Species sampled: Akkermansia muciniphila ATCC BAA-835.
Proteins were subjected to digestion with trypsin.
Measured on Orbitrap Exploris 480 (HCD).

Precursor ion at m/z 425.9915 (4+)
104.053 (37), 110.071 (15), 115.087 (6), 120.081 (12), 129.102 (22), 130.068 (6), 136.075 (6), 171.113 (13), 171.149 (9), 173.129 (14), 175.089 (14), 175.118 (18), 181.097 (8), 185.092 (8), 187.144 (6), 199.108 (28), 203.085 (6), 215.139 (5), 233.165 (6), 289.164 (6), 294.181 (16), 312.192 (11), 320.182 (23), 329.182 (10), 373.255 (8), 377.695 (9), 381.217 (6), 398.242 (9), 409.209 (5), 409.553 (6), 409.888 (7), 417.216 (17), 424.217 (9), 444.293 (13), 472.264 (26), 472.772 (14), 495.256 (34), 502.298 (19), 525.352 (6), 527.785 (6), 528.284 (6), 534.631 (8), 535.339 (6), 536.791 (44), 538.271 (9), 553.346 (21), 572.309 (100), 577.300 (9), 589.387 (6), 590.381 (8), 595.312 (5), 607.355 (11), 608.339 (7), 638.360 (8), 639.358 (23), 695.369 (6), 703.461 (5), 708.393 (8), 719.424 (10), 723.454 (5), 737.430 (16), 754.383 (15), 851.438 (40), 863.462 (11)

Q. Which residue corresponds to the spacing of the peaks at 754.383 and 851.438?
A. A residue mass of 97.053, that of proline (P), matches the observed gap of 97.055.

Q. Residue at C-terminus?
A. R = arginine.

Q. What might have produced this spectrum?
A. VVRPTPSIPDHEVVR
Reliability: 0.99

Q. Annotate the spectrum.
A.
851.438	y7
320.182	y5^2
639.358	y5
553.346	b5
502.298	y4
175.118	y1
737.430	b7
754.383	y6
110.071	imm(H)
719.424	b7-18
377.695	y6^2
171.149	a2
373.255	y3
534.631	y14^3
535.339	b5-18
525.352	a5

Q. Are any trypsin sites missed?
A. No site was missed.